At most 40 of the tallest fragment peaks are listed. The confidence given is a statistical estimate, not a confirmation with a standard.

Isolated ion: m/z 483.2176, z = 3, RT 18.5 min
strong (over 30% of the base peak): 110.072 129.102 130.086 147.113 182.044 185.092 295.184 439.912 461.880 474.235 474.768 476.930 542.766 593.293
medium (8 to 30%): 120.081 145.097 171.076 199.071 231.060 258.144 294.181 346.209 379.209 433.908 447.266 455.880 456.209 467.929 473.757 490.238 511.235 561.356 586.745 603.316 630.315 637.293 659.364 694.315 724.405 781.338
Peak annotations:
m/z 129.10: y1-18
m/z 147.11: y1
m/z 110.07: H immonium
m/z 593.29: y9^2
m/z 542.77: y8^2
m/z 130.09: y1-17
m/z 461.88: prec-64^3
m/z 474.24: y7^2
m/z 258.14: y2-18
m/z 199.07: b2-64
m/z 586.75: b9^2
Interpretation: DM(ox)THWRQNSEK [0.99]
PTMs: oxidation on M2; Chemical formula: C59H90N20O21S; Mass error: -0.0 ppm; Intensity explained: 42%; Protein: Dedicator of cytokinesis protein 7 (Dock7, Q8R1A4); Location: 1437-1447; Organism: Mus musculus; Order not shown by the fragments: D1-M2, W5-S9

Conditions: The biological source of the sample is Mus musculus. The digest was prepared with trypsin. MS2 spectra: HCD, acquired on Q Exactive HF-X.